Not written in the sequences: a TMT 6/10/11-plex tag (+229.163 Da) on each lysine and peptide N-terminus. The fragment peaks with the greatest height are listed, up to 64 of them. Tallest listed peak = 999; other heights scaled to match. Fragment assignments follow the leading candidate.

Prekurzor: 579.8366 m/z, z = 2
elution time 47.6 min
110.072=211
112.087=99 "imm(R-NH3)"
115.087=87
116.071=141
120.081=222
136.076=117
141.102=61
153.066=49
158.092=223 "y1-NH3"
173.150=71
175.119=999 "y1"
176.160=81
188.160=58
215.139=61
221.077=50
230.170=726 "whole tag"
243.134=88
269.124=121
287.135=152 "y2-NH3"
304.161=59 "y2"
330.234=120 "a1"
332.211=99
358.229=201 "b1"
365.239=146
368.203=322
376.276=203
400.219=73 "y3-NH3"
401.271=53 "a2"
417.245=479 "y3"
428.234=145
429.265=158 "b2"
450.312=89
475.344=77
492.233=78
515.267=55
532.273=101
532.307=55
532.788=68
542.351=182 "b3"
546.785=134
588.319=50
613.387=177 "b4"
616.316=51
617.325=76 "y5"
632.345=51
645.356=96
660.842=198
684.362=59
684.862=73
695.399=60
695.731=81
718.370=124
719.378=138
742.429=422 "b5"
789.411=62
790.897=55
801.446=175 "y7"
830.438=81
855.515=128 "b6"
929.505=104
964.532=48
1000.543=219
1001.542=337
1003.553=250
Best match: QAIAELER (99%)
Mods: only the fixed ones | Chemical formula: C47[13C]4H88N13[15N]O16 | Theoretical neutral mass: 1157.6607 Da | Bond coverage: 7 of 7 | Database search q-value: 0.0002 | From protein: Plectin (PLEC, A0A9L0RSR0) | Taxon: Equus caballus

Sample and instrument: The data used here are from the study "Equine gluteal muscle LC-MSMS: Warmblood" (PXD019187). Species of origin: Equus caballus. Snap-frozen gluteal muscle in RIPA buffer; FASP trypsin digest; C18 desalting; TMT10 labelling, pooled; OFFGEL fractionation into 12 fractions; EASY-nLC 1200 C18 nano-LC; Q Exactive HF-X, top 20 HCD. Experimental condition: strain: Warmblood; material: gluteus medius muscle; mixed groups: myofibrillar myopathy and control horses in one TMT10 set; extract: RIPA buffer protein extract, tryptic peptides. The sample was digested using trypsin.